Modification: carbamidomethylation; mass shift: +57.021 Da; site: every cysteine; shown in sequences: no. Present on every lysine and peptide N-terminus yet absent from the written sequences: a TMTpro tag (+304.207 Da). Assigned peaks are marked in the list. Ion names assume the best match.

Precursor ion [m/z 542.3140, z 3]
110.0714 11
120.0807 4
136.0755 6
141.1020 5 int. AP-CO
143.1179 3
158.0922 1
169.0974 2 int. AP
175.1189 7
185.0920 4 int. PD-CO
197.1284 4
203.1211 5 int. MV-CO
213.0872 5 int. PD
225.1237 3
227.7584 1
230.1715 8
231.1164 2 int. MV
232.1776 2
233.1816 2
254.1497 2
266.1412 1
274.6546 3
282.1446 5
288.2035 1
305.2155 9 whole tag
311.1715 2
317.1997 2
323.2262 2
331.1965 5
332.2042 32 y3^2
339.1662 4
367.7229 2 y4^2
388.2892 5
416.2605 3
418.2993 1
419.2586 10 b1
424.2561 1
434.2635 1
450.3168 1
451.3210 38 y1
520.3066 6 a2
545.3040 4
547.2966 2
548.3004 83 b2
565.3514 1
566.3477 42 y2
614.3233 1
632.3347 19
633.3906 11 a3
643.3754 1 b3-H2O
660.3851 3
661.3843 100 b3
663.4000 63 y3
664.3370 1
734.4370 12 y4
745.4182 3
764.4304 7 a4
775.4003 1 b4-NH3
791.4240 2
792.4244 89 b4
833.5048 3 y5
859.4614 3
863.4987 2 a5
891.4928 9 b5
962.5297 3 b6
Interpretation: NEIMVAPDK
Posterior probability: 0.99
Other possibilities: none found
PTMs: only the fixed ones
Calculated monoisotopic mass: 1623.9151 Da
Error: +3.1 ppm
Share of listed intensity explained: 81%
Bonds covered: 8 of 8
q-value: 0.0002
Source protein: Dynein light chain roadblock-type 1 (DYNLRB1, Q9NP97)
Organism: Homo sapiens
Measured neutral mass: 1623.920 Da

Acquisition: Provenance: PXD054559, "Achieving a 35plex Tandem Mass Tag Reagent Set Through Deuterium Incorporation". In terms of species, the sample is from Homo sapiens. Recorded for this sample: material: cells. The digest was prepared with trypsin. Fragmented using HCD.